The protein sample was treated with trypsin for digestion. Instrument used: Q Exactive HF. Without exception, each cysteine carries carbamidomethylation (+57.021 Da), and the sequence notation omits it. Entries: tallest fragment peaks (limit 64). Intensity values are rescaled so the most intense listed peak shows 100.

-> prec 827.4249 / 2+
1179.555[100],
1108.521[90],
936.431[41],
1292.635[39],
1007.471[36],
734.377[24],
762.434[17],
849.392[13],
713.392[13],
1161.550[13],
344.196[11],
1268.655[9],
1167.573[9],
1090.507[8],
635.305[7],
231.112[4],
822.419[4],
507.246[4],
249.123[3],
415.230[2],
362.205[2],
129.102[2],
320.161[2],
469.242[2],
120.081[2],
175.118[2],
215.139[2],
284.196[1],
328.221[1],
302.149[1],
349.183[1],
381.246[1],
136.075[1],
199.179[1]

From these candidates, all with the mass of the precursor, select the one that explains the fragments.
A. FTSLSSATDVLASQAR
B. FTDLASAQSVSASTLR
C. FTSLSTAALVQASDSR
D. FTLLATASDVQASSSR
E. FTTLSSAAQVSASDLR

D

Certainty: very high, 99%
What each peak is:
  120.081 imm(F)
  175.118 y1+
  215.139 int. TL
  231.112 b2-H2O+
  249.123 b2+
  328.221 int. TLL
  344.196 b3-H2O+
  349.183 y3+
  362.205 b3+
  507.246 y5+
  635.305 y6+
  734.377 y7+
  849.392 y8+
  936.431 y9+
  1007.471 y10+
  1090.507 y11-H2O+
  1108.521 y11+
  1161.550 y12-H2O+
  1179.555 y12+
  1292.635 y13+